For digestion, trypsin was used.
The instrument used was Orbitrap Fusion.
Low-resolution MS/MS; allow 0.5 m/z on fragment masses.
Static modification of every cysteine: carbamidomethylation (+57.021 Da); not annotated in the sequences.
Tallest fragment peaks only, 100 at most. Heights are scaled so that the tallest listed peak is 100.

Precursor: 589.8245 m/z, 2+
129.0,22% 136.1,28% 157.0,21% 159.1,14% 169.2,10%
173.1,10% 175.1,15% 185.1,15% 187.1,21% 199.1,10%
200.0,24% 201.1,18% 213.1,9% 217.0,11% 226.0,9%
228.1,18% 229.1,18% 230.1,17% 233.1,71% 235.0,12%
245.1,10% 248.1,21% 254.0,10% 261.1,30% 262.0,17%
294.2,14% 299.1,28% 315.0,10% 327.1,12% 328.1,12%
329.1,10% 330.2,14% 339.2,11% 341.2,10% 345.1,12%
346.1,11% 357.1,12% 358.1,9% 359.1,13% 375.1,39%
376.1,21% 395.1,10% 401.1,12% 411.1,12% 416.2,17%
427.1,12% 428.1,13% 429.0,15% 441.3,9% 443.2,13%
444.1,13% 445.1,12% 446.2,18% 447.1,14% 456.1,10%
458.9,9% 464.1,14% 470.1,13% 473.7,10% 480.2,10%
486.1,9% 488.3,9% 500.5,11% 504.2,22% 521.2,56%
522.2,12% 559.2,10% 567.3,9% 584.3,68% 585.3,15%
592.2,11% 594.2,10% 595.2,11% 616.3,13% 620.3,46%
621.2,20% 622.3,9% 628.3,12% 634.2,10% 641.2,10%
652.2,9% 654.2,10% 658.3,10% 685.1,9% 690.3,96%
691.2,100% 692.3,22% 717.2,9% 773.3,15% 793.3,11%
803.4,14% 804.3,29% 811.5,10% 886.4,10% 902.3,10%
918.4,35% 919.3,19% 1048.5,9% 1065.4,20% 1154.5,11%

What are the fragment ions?
y2 +TK	248.1
y4 +SE	464.1
y5 +G	521.2
y6 +V	620.3
y7 +A	691.2
y8 +L	804.3
y9 +N	918.4
y10 +F	1065.4
b2 +LF	261.1
b3 +N	375.1
b4 +L	488.3
b5 +A	559.2
b6 +V	658.3
y3-H2O	359.1
y4-H2O	446.2
b3-H2O	357.1
b4-H2O	470.1
a2	233.1
y5 13C	522.2
y6 13C	621.2
y7 13C	692.3
y9 13C	919.3

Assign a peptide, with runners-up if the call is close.
LFNLAVGSETK - 99%

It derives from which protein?
Methyltransferase FkbM family (Tery_1754, Q114R0), residues 325 to 335.

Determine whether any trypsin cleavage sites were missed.
None were missed.